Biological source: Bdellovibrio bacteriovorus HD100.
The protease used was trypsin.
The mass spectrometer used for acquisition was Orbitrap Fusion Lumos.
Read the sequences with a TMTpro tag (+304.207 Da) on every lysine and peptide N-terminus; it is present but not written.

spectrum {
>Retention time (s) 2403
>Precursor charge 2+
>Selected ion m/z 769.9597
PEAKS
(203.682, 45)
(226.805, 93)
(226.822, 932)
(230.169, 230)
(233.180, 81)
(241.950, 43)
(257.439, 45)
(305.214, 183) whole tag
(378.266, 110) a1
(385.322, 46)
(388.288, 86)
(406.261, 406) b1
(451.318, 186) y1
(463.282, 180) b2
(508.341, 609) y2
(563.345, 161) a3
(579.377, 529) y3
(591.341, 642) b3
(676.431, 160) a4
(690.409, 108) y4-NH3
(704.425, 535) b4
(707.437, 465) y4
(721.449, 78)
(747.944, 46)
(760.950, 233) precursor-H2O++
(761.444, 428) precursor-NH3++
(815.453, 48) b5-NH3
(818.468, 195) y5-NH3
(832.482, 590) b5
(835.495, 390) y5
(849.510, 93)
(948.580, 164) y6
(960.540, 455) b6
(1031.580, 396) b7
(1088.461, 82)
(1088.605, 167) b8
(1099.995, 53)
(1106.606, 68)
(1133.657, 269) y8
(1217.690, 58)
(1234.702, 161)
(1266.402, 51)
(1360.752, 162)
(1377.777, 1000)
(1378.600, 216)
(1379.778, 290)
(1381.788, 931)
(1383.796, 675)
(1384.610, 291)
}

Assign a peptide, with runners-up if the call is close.
TGQIQQAGK
Est. probability: 99%

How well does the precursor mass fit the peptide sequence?
Referenced to the computed m/z of 769.9609, the error is -1.6 ppm.